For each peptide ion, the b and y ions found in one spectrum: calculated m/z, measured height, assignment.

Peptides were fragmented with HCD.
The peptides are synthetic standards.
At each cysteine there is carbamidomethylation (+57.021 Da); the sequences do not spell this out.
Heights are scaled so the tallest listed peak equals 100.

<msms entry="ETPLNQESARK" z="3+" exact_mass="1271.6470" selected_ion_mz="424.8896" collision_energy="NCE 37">
<mz>147.113 187.629 231.098 231.145 303.214 359.696 374.251 416.717 461.283 473.259 521.786 572.309 590.326 718.384 832.427 945.511</mz>
<int>8 1 12 10 9 6 25 23 100 16 17 14 58 41 91 35</int>
<assignment>"y1" "y3++" "b2" "y4++" "y2" "y6++" "y3" "y7++" "y4" "y8++" "y9++" "y10++" "y5" "y6" "y7" "y8"</assignment>
</msms>

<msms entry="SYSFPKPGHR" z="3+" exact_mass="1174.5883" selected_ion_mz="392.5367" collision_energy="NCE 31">
<mz>175.119 233.630 251.103 297.677 312.178 338.135 346.204 369.199 419.738 463.254 466.252 544.785 594.347 691.400</mz>
<int>15 7 9 4 2 1 25 4 5 8 100 2 9 52</int>
<assignment>"y1" "y4++" "b2" "y5++" "y2" "b3" "y6++" "y3" "y7++" "y8++" "y4" "y9++" "y5" "y6"</assignment>
</msms>

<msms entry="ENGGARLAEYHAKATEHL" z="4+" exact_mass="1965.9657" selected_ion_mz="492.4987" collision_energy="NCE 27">
<mz>132.102 244.093 269.161 453.743 513.607 535.275 537.286 556.294 575.301 599.796 613.315 635.302 635.315 769.395</mz>
<int>72 7 7 9 11 14 23 16 100 31 37 31 31 18</int>
<assignment>"y1" "b2" "y2" "y8++" "y13+++" "y9++" "y14+++" "y15+++" "y16+++" "y10++" "y17+++" "b12++" "y11++" "b8"</assignment>
</msms>

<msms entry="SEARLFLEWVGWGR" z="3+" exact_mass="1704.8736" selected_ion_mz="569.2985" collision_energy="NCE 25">
<mz>175.119 217.082 232.140 287.658 288.119 380.698 409.232 418.220 444.220 445.219 473.753 475.241 557.304 566.793 574.310 616.327 644.838 704.373 745.407 760.389 817.457 889.432 946.499 1132.579</mz>
<int>5 4 4 6 1 8 3 12 2 1 10 100 2 15 33 2 2 10 8 19 14 6 43 22</int>
<assignment>"y1" "b2" "y2" "y5++" "b3" "y6++" "b7++" "y3" "b4" "y7++" "b8++" "y4" "b5" "b9++" "y5" "b10++" "b11++" "b6" "y12++" "y6" "b7" "y7" "b8" "b9"</assignment>
</msms>